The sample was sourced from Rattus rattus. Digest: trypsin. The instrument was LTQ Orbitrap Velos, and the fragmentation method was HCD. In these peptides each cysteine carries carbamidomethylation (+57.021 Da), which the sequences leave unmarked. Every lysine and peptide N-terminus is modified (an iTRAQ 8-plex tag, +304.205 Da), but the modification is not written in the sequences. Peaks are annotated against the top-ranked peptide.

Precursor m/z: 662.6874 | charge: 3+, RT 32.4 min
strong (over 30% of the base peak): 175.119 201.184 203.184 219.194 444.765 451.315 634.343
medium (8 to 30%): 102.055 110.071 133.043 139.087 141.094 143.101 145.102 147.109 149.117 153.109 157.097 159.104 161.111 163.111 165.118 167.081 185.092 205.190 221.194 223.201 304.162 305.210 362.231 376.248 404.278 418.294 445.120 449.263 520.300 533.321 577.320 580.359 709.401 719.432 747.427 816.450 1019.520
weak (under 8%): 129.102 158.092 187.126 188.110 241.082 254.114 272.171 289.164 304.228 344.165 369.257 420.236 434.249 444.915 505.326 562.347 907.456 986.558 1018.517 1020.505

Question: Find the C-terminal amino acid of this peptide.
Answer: K (lysine).

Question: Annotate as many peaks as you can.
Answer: 451.32 (y1) | 580.36 (y2) | 709.40 (y3) | 362.23 (b1) | 449.26 (b2) | 520.30 (b3) | 577.32 (b4) | 634.34 (b5) | 747.43 (b6) | 907.46 (b7) | 562.35 (y2-H2O) | 719.43 (a6) | 102.06 (immonium E) | 133.04 (immonium C(cam)) | 305.21 (cleaved tag)

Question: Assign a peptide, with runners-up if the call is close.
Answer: GSAGGLCSPSVEEK
Confidence: near certain, 99%

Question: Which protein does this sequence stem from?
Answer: Bri3 binding protein (Bri3bp, Q5U3Z5, Rattus norvegicus), residues 212 to 225.

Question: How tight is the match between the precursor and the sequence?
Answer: The expected m/z is 662.6856, making the error +2.7 ppm.

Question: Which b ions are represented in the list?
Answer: b1, b2, b3, b4, b5, b6 and b7.